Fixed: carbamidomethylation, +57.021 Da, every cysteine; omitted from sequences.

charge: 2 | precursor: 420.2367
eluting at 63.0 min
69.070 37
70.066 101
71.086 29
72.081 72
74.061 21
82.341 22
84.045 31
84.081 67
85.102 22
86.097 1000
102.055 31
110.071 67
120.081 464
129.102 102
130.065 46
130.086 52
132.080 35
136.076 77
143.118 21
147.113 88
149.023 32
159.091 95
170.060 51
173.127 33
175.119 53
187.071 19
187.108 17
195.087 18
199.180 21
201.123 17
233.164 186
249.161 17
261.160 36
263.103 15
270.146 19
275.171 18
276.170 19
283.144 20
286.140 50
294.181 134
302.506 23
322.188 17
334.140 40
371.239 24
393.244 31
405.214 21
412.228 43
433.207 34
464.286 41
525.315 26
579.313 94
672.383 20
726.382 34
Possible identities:
#1 IFDAVFK (very high)
PTMs: none; Precursor error: -0.1 ppm; Intensity explained: 69%; Protein: Exportin-1 (100113768, A0A7M7HDB8); Residues: 813-819; Species: Nasonia vitripennis
Fragment matches:
69.070 37 "none"
70.066 101 "none"
71.086 29 "none"
72.081 72 "Imm-V"
74.061 21 "none"
82.341 22 "none"
84.045 31 "none"
84.081 67 "Imm-K-17"
85.102 22 "none"
86.097 1000 "Imm-L/I"
102.055 31 "none"
110.071 67 "none"
120.081 464 "Imm-F"
129.102 102 "y1-18"
130.065 46 "none"
130.086 52 "y1-17"
132.080 35 "none"
136.076 77 "none"
143.118 21 "none"
147.113 88 "y1"
149.023 32 "none"
159.091 95 "none"
170.060 51 "none"
173.127 33 "none"
175.119 53 "none"
187.071 19 "internal DA"
187.108 17 "none"
195.087 18 "none"
199.180 21 "none"
201.123 17 "none"
233.164 186 "a2"
249.161 17 "none"
261.160 36 "b2"
263.103 15 "internal FD"
270.146 19 "none"
275.171 18 "none"
276.170 19 "y2-18"
283.144 20 "none"
286.140 50 "internal DAV"
294.181 134 "y2"
302.506 23 "none"
322.188 17 "none"
334.140 40 "internal FDA"
371.239 24 "none"
393.244 31 "none"
405.214 21 "none"
412.228 43 "none"
433.207 34 "internal FDAV"
464.286 41 "y4"
525.315 26 "none"
579.313 94 "y5"
672.383 20 "none"
726.382 34 "y6"

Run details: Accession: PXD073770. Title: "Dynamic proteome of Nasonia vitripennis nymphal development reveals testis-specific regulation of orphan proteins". Sample: Nasonia vitripennis. Digestion was done with trypsin. The instrument was Q Exactive HF.